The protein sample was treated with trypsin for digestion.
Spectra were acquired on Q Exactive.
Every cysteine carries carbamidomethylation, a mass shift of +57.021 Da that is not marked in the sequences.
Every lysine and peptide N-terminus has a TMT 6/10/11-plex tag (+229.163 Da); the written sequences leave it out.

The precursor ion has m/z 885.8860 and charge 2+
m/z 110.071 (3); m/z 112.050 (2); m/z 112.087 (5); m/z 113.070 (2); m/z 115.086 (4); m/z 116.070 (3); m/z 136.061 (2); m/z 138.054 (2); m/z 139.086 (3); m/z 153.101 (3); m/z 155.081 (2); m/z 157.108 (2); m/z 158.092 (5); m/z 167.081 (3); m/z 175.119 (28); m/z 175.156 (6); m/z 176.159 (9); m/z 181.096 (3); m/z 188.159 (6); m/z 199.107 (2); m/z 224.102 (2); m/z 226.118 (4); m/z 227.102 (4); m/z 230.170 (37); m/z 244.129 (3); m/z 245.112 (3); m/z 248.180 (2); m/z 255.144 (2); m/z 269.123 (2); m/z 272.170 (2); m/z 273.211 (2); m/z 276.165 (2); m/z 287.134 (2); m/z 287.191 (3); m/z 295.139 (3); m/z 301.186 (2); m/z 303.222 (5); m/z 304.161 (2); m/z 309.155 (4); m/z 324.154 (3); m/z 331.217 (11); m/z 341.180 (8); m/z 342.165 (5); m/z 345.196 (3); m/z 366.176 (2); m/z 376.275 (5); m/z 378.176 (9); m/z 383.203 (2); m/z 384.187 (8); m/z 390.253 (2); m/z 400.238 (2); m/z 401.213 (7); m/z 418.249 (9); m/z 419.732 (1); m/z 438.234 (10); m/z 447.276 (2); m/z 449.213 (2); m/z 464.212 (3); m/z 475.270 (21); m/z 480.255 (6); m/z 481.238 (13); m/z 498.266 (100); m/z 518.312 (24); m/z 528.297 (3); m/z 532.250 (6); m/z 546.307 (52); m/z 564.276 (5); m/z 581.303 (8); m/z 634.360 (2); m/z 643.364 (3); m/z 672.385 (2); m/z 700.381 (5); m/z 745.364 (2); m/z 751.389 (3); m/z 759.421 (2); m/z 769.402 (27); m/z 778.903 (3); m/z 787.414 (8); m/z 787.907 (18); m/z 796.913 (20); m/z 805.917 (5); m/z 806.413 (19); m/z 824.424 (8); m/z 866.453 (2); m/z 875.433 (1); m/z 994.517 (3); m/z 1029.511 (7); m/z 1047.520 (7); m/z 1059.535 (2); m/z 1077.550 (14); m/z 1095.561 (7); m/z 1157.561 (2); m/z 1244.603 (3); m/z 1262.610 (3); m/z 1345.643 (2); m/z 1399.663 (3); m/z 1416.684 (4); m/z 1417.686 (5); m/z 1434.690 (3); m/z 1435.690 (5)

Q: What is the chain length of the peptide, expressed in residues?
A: It has 14 residues.

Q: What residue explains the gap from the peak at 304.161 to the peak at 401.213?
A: Measured gap 97.052 versus residue mass 97.053: a match to proline (P).

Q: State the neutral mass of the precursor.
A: The m/z less the proton mass (1.00728), all multiplied by 2, is 1769.757 Da.

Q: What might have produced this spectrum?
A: TSGAPGS[Phospho]PQT[Phospho]PPER (0.99)

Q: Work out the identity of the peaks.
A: 112.087 -> immonium R-NH3, 155.081 -> int(PG), 157.108 -> y1-H2O+, 158.092 -> y1-NH3+, 175.119 -> y1+, 199.107 -> int(PE-CO), 226.118 -> int(PQ), 227.102 -> int(PE), 230.170 -> whole tag, 287.134 -> y2-NH3+, 303.222 -> a1+, 304.161 -> y2+, 324.154 -> int(PPE), 331.217 -> b1+, 383.203 -> y3-H2O+, 384.187 -> y3-NH3+, 390.253 -> a2+, 400.238 -> b2-H2O+, 401.213 -> y3+, 418.249 -> b2+, 447.276 -> a3+, 475.270 -> b3+, 480.255 -> y4-H2O+, 481.238 -> y4-NH3+, 498.266 -> y4+, 518.312 -> a4+, 528.297 -> b4-H2O+, 546.307 -> b4+, 581.303 -> y5-H3PO4+, 643.364 -> b5+, 672.385 -> a6+, 700.381 -> b6+, 769.402 -> b7-H3PO4+, 806.413 -> y7-H3PO4+, 866.453 -> b8-H3PO4+, 994.517 -> b9-H3PO4+

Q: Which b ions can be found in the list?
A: b1, b2, b3, b4, b5 and b6.

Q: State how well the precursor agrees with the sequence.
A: -0.8 ppm, based on a calculated m/z of 885.8868.

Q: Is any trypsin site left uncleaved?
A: No site was missed.

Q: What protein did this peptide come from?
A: Protein HEXIM2 (HEXIM2, Q96MH2), residues 23 to 36.